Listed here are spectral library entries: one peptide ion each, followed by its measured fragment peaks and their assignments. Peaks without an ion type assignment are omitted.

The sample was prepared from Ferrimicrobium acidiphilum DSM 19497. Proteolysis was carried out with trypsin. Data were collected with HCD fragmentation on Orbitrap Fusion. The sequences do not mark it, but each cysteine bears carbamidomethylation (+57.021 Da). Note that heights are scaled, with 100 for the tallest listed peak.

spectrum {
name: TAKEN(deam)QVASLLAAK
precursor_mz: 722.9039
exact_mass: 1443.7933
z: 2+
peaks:
129.101: 34% [y1-H2O] / 145.097: 3% [a2] / 147.112: 7% [y1] / 173.091: 3% [b2] / 200.138: 4% [y2-H2O] / 218.149: 10% [y2] / 289.186: 15% [y3] / 301.187: 9% [b3] /
402.271: 8% [y4] / 412.218: 4% [b4-H2O] / 430.229: 17% [b4] / 513.267: 4% [b10-H2O²⁺] / 522.271: 4% [b10²⁺] / 545.256: 13% [b5] / 578.815: 4% [b11²⁺] / 602.387: 9% [y6] /
628.351: 5% [y12-NH3²⁺] / 636.862: 100% [y12²⁺] / 672.380: 13% [y13²⁺] / 673.315: 5% [b6] / 673.426: 24% [y7] / 713.901: 21% [p-H2O²⁺] / 772.378: 8% [b7] / 772.497: 13% [y8] /
843.421: 6% [b8] / 900.551: 21% [y9] / 930.456: 4% [b9] / 1015.579: 42% [y10] / 1043.535: 8% [b10] / 1126.611: 5% [y11-H2O] / 1138.603: 3% [b11-H2O] / 1144.621: 64% [y11] /
1156.620: 10% [b11] / 1227.653: 9% [b12] / 1272.719: 8% [y12] / 1298.691: 7% [b13]
}
Reliability: 99%

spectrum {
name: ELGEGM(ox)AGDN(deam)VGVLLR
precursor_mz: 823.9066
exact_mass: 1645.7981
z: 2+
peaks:
175.119: 11% [y1] / 187.072: 14% [GE internal] / 215.140: 9% [a2] / 225.124: 9% [b2-H2O] / 244.094: 12% [GEG internal] / 288.205: 10% [y2] / 391.129: 8% [GEGM(ox) internal] / 401.288: 36% [y3] /
468.210: 18% [b5-H2O] / 557.379: 38% [y5] / 609.819: 10% [y12²⁺] / 615.246: 23% [b6-H2O] / 656.449: 20% [y6] / 670.845: 9% [y14-CH4SO²⁺] / 686.286: 12% [b7-H2O] / 693.842: 6% [y14-H2O²⁺] /
694.343: 6% [y14-H2O²⁺ 13C] / 702.846: 21% [y14²⁺] / 704.292: 7% [b7] / 759.388: 6% [y15²⁺] / 759.894: 6% [y15²⁺ 13C] / 771.477: 15% [y7] / 791.911: 16% [p-CH4SO²⁺] / 814.906: 8% [p-H2O²⁺] /
815.406: 10% [p-H2O²⁺ 13C] / 886.503: 19% [y8] / 943.525: 100% [y9] / 1014.562: 89% [y10] / 1072.428: 8% [b11-H2O] / 1154.622: 16% [y12-CH4SO] / 1161.600: 19% [y11] / 1218.618: 50% [y12] /
1404.680: 13% [y14]
}
Reliability: 99%

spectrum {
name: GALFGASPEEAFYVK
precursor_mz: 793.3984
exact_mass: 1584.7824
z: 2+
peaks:
147.112: 4% [y1] / 205.097: 4% [FG internal] / 242.150: 36% [b3] / 276.134: 4% [FGA internal] / 361.223: 8% [a4] / 363.166: 5% [FGAS internal] / 389.218: 6% [b4] / 409.244: 7% [y3] /
418.245: 4% [a5] / 446.240: 3% [b5] / 489.282: 8% [a6] / 491.748: 7% [y8²⁺] / 517.278: 7% [b6] / 535.264: 4% [y9²⁺] / 556.313: 7% [y4] / 576.316: 5% [a7] /
586.299: 7% [b7-H2O] / 604.310: 7% [b7] / 627.350: 5% [y5] / 663.824: 6% [y12-H2O²⁺] / 672.828: 11% [y12²⁺] / 737.313: 4% [PEEAFY internal] / 756.388: 3% [y6] / 784.396: 8% [p-H2O²⁺] /
885.437: 4% [y7] / 982.488: 91% [y8] / 1069.519: 62% [y9] / 1140.556: 28% [y10] / 1179.562: 5% [y11-H2O] / 1197.577: 100% [y11] / 1344.646: 31% [y12]
}
Reliability: 99%

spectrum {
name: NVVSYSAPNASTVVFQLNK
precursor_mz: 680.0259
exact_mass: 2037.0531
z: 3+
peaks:
186.124: 100% [a2] / 212.103: 18% [PN internal] / 214.119: 60% [b2] / 261.156: 13% [y2] / 276.134: 10% [FQ internal] / 283.140: 15% [APN internal] / 313.187: 39% [b3] / 374.241: 14% [y3] /
502.299: 14% [y4] / 545.276: 11% [b5-H2O] / 649.369: 49% [y5] / 659.365: 35% [y12²⁺] / 659.867: 37% [y12²⁺ 13C] / 703.339: 11% [b7-H2O] / 748.436: 68% [y6] / 847.507: 38% [y7] /
932.442: 12% [b9] / 948.554: 33% [y8] / 1035.586: 36% [y9] / 1106.634: 14% [y10] / 1220.674: 10% [y11] / 1317.728: 45% [y12]
}
Reliability: 99%